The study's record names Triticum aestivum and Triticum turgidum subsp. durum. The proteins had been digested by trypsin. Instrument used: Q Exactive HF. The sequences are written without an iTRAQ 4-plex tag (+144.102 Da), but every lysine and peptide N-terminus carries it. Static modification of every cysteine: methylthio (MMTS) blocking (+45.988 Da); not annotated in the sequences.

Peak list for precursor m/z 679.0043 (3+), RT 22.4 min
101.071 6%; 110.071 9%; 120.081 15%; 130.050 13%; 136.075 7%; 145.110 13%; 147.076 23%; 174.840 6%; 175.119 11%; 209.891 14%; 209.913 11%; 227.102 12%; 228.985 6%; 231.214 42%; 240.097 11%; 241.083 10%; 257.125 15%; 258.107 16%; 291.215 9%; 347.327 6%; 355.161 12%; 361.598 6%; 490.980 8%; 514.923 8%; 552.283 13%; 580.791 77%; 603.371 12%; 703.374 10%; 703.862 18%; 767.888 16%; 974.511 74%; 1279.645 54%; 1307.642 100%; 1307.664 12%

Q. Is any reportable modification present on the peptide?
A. No modifications to list.

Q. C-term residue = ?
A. Residue: glutamine (Q).

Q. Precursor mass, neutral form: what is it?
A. The value is 2033.991 Da, the product of (m/z − 1.00728) and 3.

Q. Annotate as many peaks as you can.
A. 1307.642 b9 | 580.791 b8++ | 974.511 b6 | 1279.645 a9 | 147.076 y1 | 703.862 b10++ | 258.107 y2-NH3 | 767.888 b12++ | 120.081 imm. F | 257.125 y2-H2O | 552.283 b7++ | 130.050 y1-NH3 | 145.110 intact tag | 603.371 b3 | 227.102 int(PE) | 355.161 int(PEQ) | 101.071 imm. Q

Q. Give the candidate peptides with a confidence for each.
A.
1. AKDQQDEGFVAGPEQQ, probability 99%